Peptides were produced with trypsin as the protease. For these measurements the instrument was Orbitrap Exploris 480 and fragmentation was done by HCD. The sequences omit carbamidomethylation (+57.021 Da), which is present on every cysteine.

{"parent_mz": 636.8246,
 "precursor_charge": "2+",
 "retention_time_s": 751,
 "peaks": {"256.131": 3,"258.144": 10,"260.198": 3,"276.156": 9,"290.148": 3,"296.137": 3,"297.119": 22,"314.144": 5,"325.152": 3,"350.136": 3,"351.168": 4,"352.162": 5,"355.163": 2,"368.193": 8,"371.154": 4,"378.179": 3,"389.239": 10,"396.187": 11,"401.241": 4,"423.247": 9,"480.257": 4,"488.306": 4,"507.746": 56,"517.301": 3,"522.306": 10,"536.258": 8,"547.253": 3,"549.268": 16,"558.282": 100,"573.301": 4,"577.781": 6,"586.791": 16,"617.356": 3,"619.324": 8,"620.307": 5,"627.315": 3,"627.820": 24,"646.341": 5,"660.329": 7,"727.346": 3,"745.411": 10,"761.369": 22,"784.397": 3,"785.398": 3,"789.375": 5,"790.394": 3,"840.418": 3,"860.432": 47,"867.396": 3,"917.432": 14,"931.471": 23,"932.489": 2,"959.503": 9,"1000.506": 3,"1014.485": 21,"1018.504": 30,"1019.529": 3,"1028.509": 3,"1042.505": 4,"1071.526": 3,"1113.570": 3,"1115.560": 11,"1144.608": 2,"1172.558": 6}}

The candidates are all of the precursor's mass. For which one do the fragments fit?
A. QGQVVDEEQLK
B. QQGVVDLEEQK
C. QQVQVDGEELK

QGQVVDEEQLK, candidate A. Counting the matched b and y ions gives 9 for A, 7 for B and 2 for C.

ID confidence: 0.99
Fragment assignments: 860.43 = y7, 627.82 = parent-H2O^2, 297.12 = b3-NH3, 761.37 = y6, 396.19 = b4-NH3, 959.50 = y8, 646.34 = y5, 314.14 = b3, 480.26 = y8^2, 517.30 = y4, 260.20 = y2, 627.32 = b6, 296.14 = b3-H2O, 867.40 = b8-H2O
Further peaks fit a co-eluting peptide: VGTPGAELQEDR, 2+, precursor 636.31. Ions: 258.14 = b3, 290.15 = y2, 660.33 = y5, 789.38 = y6, 917.43 = y8, 1014.49 = y9, 1172.56 = y11